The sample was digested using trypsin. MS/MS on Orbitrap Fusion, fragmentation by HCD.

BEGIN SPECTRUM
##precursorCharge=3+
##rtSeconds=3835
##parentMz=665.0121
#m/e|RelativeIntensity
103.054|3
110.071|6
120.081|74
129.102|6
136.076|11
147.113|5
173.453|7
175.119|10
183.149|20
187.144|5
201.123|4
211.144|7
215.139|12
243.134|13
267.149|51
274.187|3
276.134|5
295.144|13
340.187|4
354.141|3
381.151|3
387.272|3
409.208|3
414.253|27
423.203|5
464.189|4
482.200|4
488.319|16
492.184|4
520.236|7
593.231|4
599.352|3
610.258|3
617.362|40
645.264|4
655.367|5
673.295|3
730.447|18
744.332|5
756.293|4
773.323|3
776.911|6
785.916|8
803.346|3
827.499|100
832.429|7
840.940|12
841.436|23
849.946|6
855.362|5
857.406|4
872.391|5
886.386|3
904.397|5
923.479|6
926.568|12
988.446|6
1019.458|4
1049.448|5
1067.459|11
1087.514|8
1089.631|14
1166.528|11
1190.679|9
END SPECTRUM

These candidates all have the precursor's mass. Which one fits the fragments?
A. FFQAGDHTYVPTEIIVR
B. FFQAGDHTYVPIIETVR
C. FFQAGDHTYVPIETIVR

FFQAGDHTYVPIETIVR, choice C.

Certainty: 99%
Labelled peaks:
110.071,H immonium
120.081,F immonium
136.076,Y immonium
175.119,y1
183.149,PI-CO internal
187.144,TI-CO internal
211.144,PI internal
215.139,TI internal
267.149,a2
274.187,y2
276.134,FQ internal
295.144,b2
340.187,PIE internal
354.141,DHT internal
381.151,AGDH internal
387.272,y3
414.253,y7++
423.203,b3
488.319,y4
599.352,y5-H2O
617.362,y5
655.367,y11-H2O++
730.447,y6
776.911,y14-H2O++
785.916,y14++
803.346,b7
827.499,y7
840.940,y15-H2O++
841.436,y15-NH3++
849.946,y15++
886.386,b8-H2O
904.397,b8
923.479,y16++
926.568,y8
1049.448,b9-H2O
1067.459,b9
1089.631,y9
1166.528,b10
1190.679,y10
Probably mixed in: IEVMDYAVFDK/2 at m/z 665.33, with y1 147.113, b2 243.134, y3 409.208, y7 857.406, y8 988.446, y9 1087.514